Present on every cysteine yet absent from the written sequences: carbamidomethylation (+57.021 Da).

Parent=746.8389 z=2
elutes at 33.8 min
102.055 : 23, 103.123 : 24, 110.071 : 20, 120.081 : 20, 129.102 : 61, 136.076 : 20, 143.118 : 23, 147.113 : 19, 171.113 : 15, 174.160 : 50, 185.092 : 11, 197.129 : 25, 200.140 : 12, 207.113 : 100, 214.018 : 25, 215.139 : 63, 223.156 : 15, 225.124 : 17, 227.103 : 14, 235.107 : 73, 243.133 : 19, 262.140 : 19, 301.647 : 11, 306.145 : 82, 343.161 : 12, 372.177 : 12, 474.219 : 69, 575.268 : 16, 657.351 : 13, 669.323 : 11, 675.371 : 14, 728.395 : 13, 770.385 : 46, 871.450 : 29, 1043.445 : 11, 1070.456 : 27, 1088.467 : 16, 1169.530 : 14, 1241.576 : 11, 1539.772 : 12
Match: SFAVAHW[Dioxidation]STPDDK
Probability: 85%
Close rivals: none in contention
Theoretical neutral mass: 1491.6630 Da
Precursor mass error: +0.2 ppm
From protein: Fetuin-B (fetub.L, A0A1L8GA27)
Protein positions: 239-251
Order taken from the database: S1-F2, A5-S8, P10-D11
Peak annotations: imm(H) at 110.071; imm(F) at 120.081; y1-H2O at 129.102; internal AV-CO at 143.118; y1 at 147.113; internal AV at 171.113; a2 at 207.113; b2 at 235.107; y2 at 262.140; b3 at 306.145; y4 at 474.219; y5 at 575.268; y9-H2O at 1070.456; y9 at 1088.467; y10-H2O at 1169.530

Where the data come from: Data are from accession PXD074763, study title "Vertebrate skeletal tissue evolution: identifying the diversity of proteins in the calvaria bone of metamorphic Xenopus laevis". The sample was taken from Xenopus laevis. Recorded for this sample: material: calvaria bone (frontoparietal); time: stage NF60 (metamorphic tadpole). Digest: trypsin. How were the spectra acquired? On Q Exactive HF-X, using HCD.